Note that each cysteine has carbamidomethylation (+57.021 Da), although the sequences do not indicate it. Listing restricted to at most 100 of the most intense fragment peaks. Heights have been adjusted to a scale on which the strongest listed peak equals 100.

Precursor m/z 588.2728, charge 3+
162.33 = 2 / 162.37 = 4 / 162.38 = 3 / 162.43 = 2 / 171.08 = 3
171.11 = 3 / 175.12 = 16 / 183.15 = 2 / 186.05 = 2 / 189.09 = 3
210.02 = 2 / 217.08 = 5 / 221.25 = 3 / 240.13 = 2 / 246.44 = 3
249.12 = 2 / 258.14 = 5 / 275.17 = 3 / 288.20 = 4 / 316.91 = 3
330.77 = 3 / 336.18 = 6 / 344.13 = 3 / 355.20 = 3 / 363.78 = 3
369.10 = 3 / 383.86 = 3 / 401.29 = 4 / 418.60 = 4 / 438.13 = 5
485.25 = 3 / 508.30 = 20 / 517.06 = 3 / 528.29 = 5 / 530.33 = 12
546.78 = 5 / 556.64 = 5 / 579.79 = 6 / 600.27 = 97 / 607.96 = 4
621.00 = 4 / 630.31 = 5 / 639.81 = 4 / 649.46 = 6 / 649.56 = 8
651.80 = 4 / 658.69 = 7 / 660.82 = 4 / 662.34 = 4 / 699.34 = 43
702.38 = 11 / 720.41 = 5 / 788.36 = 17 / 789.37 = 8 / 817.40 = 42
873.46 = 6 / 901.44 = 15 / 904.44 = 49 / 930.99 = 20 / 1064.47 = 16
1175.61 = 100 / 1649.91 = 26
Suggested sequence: DRVNDVCSN(+0.98)GDELIR 99%
Modified residues: deamidation on N9; Monoisotopic mass: 1761.7952 Da; Precursor mass error: +0.8 ppm; Bonds covered: 10 of 14; Stretches of unproven order: D1-N4, G10-D11
Peaks accounted for: y1 +R 175.12 | y2 +I 288.20 | y3 +L 401.29 | y4 +E 530.33 | y6 +GD 702.38 | y7 +N(+0.98) 817.40 | y8 +S 904.44 | y9 +C 1064.47 | b4 485.25 | b5 +D 600.27 | b6 +V 699.34

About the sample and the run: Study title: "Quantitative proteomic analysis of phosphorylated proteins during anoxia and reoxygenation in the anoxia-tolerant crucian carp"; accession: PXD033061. Sample species: Carassius carassius. Conditions of this sample: material: brain; extract: phosphopeptides (TiO2 enrichment). Digestion enzyme: trypsin. Run on Q Exactive.